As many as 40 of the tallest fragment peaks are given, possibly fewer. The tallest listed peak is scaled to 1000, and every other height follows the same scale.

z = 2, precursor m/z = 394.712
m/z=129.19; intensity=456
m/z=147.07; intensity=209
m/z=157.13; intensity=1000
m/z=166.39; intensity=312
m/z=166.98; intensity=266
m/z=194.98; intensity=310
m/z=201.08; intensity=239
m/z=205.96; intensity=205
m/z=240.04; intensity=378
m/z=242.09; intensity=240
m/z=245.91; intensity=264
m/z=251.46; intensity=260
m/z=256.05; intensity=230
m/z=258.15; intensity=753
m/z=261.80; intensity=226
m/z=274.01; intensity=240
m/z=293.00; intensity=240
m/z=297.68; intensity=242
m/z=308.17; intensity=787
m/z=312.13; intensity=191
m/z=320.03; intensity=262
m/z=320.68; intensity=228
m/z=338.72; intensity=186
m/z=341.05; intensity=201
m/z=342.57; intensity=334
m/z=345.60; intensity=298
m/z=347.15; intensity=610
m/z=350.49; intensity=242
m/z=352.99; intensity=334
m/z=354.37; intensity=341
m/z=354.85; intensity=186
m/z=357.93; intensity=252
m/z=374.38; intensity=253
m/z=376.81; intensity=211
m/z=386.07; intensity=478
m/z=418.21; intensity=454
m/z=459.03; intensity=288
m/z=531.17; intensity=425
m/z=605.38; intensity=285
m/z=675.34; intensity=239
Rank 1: EQLAAEK
P(correct): 0.99
Modified residues: none
Calculated monoisotopic mass: 787.4076 Da
Explained intensity: 29%
Backbone bonds with an ion: 4 of 6
Protein match: Thermosome (Nmar_1792, A9A3Y8)
Location: 437-443
Taxon: Nitrosopumilus maritimus
Peak annotations:
m/z 129.19: y1-H2O
m/z 147.07: y1
m/z 240.04: b2-H2O
m/z 258.15: b2
m/z 347.15: y3
m/z 386.07: precursor-H2O++
m/z 418.21: y4
m/z 531.17: y5

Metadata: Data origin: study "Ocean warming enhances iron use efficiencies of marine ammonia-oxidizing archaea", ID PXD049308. The sample analysed here came from Nitrosopumilus maritimus SCM1. Recorded for this sample: strain: SCM1; material: whole cells; medium: trace metal clean medium with 1 mM ammonia. Protease for the digest: trypsin. Acquisition was done on Orbitrap Fusion. Fragments were measured at unit resolution, so match them within 0.5 m/z.